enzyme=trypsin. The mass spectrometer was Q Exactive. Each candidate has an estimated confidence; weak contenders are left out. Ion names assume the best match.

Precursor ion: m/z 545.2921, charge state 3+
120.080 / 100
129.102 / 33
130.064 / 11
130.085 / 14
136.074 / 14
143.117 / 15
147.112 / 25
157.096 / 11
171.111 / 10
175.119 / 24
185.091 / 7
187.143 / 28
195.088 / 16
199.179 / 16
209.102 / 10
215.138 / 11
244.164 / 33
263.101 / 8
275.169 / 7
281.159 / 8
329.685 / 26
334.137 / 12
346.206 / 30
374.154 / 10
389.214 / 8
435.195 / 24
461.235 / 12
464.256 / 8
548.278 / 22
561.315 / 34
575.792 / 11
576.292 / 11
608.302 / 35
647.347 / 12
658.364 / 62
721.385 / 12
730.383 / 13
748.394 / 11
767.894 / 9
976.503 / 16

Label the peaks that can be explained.
imm(F) 120.080, imm(Y) 136.074, y1 175.119, int TL-CO 187.143, int TL 215.138, y5²⁺ 281.159, y6²⁺ 329.685, b3 435.195, y4 464.256, b4 548.278, y5 561.315, b5 647.347, y6 658.364, b13-H2O²⁺ 721.385, b13²⁺ 730.383, b6 748.394, b8 976.503

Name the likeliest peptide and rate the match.
RYDLVTLDPPAFAR (99%)

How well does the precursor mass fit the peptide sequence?
Error in ppm: -4.8 (calculated m/z 545.2947).